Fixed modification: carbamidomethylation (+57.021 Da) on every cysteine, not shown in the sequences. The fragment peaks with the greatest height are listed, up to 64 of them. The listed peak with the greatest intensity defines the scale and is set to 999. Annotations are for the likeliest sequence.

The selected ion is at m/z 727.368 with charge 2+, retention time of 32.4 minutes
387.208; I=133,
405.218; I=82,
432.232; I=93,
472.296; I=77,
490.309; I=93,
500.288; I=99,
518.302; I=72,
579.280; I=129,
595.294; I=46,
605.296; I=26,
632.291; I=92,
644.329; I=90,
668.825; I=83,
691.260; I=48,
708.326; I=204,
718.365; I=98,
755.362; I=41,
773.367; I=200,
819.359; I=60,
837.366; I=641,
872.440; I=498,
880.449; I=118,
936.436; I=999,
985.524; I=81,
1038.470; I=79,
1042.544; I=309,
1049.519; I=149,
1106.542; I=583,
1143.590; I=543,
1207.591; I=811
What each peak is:
579.280  y5
708.326  y6
837.366  y7
936.436  y8
1049.519  y9
1106.542  y10
1207.591  y11
405.218  b4
518.302  b5
644.329  y6-CH4SO
773.367  y7-CH4SO
819.359  y7-H2O
872.440  y8-CH4SO
985.524  y9-CH4SO
1042.544  y10-CH4SO
1143.590  y11-CH4SO
595.294  y11-H2O^2+
668.825  y12-H2O^2+
387.208  b4-H2O
500.288  b5-H2O
718.365  parent-H2O^2+
First choice: VFTGIVEEM(+15.99)GEVK
How sure: very strong
Elemental formula: C64H104N14O22S
Intensity explained: 90%
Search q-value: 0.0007
Neutral mass: 1452.721 Da
Specificity: one end was not made by the enzyme
Residues the ladder does not order: V1-F2, M9-K13

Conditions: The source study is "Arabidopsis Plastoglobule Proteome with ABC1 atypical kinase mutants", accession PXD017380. Derived from Arabidopsis thaliana. Thylakoids pelleted from leaf homogenate; plastoglobules released by sonication and floated on sucrose, lyophilized; SDS-PAGE, lanes cut into 7 or 9 slices, in-gel trypsin digestion; label-free nano-LC-MS/MS on Q Exactive. Sample conditions: strain: Col-0; time: 2.5 weeks growth; medium: soil, 16 hour photoperiod. For digestion, trypsin was used. The data come from Q Exactive.